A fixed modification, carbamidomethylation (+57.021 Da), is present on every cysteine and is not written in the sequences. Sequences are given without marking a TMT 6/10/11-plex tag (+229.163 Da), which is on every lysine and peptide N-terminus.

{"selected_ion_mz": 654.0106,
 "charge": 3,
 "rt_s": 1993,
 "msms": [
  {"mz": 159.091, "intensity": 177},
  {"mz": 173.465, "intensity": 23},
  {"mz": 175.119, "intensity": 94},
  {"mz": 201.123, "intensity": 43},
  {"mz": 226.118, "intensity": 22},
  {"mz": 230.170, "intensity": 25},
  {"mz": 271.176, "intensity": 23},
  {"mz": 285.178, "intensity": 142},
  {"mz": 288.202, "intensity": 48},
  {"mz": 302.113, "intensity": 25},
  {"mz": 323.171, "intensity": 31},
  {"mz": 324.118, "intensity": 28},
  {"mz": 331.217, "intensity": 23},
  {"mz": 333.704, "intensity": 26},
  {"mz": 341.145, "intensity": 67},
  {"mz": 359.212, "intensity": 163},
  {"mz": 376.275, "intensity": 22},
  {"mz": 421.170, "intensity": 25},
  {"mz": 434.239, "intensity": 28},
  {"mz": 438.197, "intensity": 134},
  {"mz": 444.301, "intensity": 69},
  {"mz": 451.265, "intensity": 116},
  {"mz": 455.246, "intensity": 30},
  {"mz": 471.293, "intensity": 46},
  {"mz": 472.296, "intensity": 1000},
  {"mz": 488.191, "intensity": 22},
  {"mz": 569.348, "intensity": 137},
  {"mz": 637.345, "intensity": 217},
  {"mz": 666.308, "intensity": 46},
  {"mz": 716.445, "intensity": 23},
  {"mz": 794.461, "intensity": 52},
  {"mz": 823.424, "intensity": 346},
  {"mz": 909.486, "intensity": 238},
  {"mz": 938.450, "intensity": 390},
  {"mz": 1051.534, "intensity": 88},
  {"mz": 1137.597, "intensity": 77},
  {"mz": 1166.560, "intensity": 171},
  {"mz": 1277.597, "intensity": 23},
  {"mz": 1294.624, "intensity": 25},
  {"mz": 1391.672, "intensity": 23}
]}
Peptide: ELPPQDIDWWYIR (0.99)
Calculated mass: 1959.0093 Da
Matched intensity: 91%
Bond coverage: 12 of 12
Neutral mass: 1959.010 Da
Residues the ladder does not order: none
Annotated peaks:
- 159.091: immonium W
- 175.119: y1
- 226.118: PQ internal
- 230.170: whole tag
- 271.176: y2-NH3
- 288.202: y2
- 302.113: DW internal
- 323.171: PPQ internal
- 331.217: a1
- 341.145: PQD internal
- 359.212: b1
- 434.239: y3-NH3
- 438.197: PPQD internal
- 444.301: a2
- 451.265: y3
- 472.296: b2
- 488.191: DWW internal
- 569.348: b3
- 637.345: y4
- 666.308: PPQDID internal
- 794.461: b5
- 823.424: y5
- 909.486: b6
- 938.450: y6
- 1051.534: y7
- 1137.597: b8
- 1166.560: y8
- 1277.597: y9-NH3
- 1294.624: y9
- 1391.672: y10

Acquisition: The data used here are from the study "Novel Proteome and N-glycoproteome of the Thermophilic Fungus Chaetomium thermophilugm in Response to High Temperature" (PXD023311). The biological material was derived from Thermochaetoides thermophila. Experimental condition: strain: CGMCC 3.17990; material: mycelium; medium: CCM medium; time: 3 days growth; temperature: 30, 50 and 55 °C mixed in one TMT set; fraction: 2. For digestion, trypsin was used. The mass spectrometer used was Q Exactive Plus, with HCD as the fragmentation method.